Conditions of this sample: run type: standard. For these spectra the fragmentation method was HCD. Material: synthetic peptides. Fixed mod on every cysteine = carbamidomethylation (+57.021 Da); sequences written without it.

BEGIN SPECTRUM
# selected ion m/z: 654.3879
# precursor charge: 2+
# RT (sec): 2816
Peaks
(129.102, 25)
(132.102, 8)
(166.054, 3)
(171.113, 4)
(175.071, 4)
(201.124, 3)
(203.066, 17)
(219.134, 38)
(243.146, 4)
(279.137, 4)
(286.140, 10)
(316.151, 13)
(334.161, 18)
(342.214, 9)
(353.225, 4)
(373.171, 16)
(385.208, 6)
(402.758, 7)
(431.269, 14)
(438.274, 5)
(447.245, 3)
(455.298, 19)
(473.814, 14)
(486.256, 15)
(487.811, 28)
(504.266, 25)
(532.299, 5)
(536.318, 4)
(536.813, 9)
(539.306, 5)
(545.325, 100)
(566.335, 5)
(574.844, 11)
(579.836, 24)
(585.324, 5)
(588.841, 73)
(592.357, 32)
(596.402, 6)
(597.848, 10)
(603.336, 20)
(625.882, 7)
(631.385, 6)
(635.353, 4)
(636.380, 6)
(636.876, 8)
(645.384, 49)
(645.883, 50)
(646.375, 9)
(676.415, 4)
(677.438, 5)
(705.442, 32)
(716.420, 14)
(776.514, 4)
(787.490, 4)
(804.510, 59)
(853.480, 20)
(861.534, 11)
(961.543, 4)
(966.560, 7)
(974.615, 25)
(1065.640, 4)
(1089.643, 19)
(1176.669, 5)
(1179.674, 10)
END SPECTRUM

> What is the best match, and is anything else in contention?
1. KNVLHLVGLDSL (very strong)

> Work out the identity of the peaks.
132.102 is y1, 171.113 is internal GL, 175.071 is internal DS-28, 201.124 is y2-18, 203.066 is internal DS, 219.134 is y2, 243.146 is b2, 286.140 is internal GLD, 316.151 is y3-18, 334.161 is y3, 342.214 is b3, 353.225 is b6^2, 373.171 is internal GLDS, 385.208 is internal VGLD, 402.758 is b7^2, 431.269 is b8^2, 438.274 is b4-17, 447.245 is y4, 455.298 is b4, 486.256 is y5-18, 487.811 is b9^2, 504.266 is y5, 536.318 is b10-18^2, 536.813 is b10-17^2, 545.325 is b10^2, 579.836 is b11-18^2, 585.324 is y6-18, 588.841 is b11^2, 592.357 is b5, 603.336 is y6, 645.384 is prec-18^2, 645.883 is prec-18^2 M+1, 705.442 is b6, 716.420 is y7, 776.514 is a7, 787.490 is b7-17, 804.510 is b7, 853.480 is y8, 861.534 is b8, 966.560 is y9, 974.615 is b9, 1065.640 is y10, 1089.643 is b10, 1176.669 is b11, 1179.674 is y11

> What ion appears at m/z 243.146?
The ion at m/z 243.146 is b2, corresponding to the first 2 residues (KN), charge 1+.